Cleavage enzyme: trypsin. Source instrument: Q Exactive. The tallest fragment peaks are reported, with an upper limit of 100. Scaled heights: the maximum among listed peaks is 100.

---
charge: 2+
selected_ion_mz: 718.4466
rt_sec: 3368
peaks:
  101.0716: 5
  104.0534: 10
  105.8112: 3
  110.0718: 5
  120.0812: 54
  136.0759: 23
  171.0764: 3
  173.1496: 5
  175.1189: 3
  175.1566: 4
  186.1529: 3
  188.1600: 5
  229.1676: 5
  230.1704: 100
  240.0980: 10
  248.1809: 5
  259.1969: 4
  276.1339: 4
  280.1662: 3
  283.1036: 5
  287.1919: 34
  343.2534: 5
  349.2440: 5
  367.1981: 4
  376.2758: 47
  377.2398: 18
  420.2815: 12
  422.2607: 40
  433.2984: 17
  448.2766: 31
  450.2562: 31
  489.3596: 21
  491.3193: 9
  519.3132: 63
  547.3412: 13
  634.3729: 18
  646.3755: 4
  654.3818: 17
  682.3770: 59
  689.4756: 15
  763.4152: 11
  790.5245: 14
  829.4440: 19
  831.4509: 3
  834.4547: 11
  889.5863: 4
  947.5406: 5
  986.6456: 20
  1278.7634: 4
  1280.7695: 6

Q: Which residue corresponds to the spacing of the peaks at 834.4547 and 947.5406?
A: gap=113.0859; residue=leucine or isoleucine (L/I); residue mass=113.0841

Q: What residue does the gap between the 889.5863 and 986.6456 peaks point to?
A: A gap of 97.0593 fits proline (P), residue mass 97.0528.

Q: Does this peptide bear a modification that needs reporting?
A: Yes, specifically a TMT 6/10/11-plex tag on the N-terminus and a TMT 6/10/11-plex tag on K9.

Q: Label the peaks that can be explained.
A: 376.2758 (y1), 489.3596 (y2), 689.4756 (y4), 790.5245 (y5), 889.5863 (y6), 986.6456 (y7), 287.1919 (b1), 450.2562 (b2), 646.3755 (b4), 834.4547 (b6), 947.5406 (b7), 259.1969 (a1), 422.2607 (a2), 519.3132 (a3), 136.0759 (imm Y), 230.1704 (tag ion)

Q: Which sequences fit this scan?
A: [TMT6plex]-GYPVTSLLK[TMT6plex]
Match probability: 0.99
Runners-up: none

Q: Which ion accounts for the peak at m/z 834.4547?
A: The signal at m/z 834.4547 corresponds to b6, namely the first 6 residues (GYPVTS), charge 1+.

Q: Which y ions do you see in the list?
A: y1, y2, y4, y5, y6 and y7.

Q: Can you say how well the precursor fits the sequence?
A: The calculated value is m/z 718.4499, and the resulting error is -4.6 ppm.

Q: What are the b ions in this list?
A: b1, b2, b4, b6 and b7.